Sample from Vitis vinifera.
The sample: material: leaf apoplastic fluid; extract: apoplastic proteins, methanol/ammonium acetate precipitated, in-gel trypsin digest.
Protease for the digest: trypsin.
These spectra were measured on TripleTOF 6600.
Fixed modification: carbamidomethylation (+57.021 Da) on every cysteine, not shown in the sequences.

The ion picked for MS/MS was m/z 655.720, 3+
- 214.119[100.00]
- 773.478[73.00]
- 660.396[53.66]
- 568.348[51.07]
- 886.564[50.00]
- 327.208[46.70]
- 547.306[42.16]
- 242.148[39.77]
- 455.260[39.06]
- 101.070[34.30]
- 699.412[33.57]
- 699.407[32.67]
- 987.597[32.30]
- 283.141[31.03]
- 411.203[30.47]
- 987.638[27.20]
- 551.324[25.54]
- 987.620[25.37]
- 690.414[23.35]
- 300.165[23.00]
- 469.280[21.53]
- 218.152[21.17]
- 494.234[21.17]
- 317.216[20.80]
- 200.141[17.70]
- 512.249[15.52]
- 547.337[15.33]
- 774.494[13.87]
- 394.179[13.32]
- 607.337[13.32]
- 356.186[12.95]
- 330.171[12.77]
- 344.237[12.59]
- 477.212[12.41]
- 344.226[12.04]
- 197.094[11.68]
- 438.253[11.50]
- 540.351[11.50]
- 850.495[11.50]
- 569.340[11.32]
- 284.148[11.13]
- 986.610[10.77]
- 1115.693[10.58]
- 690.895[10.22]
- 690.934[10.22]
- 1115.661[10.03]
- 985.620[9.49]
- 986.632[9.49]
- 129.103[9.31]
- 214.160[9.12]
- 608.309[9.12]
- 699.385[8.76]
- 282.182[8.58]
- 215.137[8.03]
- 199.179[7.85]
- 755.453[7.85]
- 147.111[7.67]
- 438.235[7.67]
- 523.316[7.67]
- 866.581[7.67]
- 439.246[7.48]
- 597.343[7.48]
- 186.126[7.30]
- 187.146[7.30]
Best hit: VNIQLPGQQTLLITEVAK
Conf.: 99%
Calculated mass: 1964.1306 Da
Backbone bonds with an ion: 13 of 17
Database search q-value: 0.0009
Taxon: Vitis vinifera
Precursor neutral mass: 1964.138 Da
Residues whose order the peaks leave open: V1-N2, P6-Q8, T14-E15
Ions assigned:
mz,ion
214.119,b2+
773.478,y7+
660.396,y6+
568.348,b5+
886.564,y8+
327.208,b3+
547.306,y5+
242.148,int IQ
455.260,b4+
101.070,imm Q
699.407,y13++
283.141,int PGQ
411.203,int PGQQ
551.324,b5-NH3+
987.620,y9+
690.414,y13-H2O++
469.280,int NIQL
218.152,y2+
317.216,y3+
200.141,y2-H2O+
512.249,int PGQQT
774.494,y7+ M+1
330.171,int TEV
197.094,b2-NH3+
540.351,a5+
850.495,b8+
284.148,int PGQ M+1
690.895,y13-NH3++
1115.661,y10+
129.103,y1-H2O+
214.160,int IQ-CO
215.137,int TL
755.453,y7-H2O+
147.111,y1+
438.235,b4-NH3+
186.126,a2+
187.146,int TL-CO